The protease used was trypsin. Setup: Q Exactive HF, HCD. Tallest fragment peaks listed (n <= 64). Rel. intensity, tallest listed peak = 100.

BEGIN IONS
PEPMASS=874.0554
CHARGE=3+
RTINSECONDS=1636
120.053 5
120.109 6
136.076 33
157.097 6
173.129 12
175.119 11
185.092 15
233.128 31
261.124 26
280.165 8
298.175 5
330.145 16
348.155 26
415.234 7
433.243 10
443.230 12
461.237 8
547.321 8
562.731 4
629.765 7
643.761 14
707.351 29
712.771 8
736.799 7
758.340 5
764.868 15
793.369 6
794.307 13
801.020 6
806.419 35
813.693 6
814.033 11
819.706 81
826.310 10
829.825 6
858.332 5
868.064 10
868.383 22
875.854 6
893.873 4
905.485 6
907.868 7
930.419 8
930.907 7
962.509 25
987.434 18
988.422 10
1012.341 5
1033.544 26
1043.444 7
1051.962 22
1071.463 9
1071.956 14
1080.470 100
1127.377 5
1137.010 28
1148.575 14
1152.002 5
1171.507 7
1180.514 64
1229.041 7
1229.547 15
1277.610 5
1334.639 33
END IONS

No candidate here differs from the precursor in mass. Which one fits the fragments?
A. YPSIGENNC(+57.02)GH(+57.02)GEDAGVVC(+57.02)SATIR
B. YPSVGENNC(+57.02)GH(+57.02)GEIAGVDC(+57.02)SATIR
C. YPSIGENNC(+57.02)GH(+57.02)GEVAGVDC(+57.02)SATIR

(A)
Counting the matched b and y ions gives 28 for A, 8 for B and 20 for C.

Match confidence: 0.90
Marked peaks: 175.119 y1, 547.321 y5, 707.351 y6, 806.419 y7, 905.485 y8, 962.509 y9, 1033.544 y10, 1148.575 y11, 1277.610 y12, 1334.639 y13, 764.868 y14 2+, 793.369 y15 2+, 930.419 y17 2+, 987.434 y18 2+, 1051.962 y19 2+, 1080.470 y20 2+, 1137.010 y21 2+, 758.340 y21 3+, 1180.514 y22 2+, 1229.041 y23 2+, 819.706 y23 3+, 261.124 b2, 348.155 b3, 461.237 b4, 643.761 b11 2+, 736.799 b13 2+, 794.307 b14 2+, 829.825 b15 2+, 858.332 b16 2+, 907.868 b17 2+, 1043.444 y19-NH3 2+, 1071.463 y20-H2O 2+, 1071.956 y20-NH3 2+, 1171.507 y22-H2O 2+, 330.145 b3-H2O, 443.230 b4-H2O, 233.128 a2, 433.243 a4, 868.064 precursor-H2O 3+, 868.383 precursor-NH3 3+, 157.097 int. GV, 185.092 int. PS, 280.165 int. PSI-H2O, 298.175 int. PSI, 136.076 immonium Y, 1229.547 y23 2+ isotope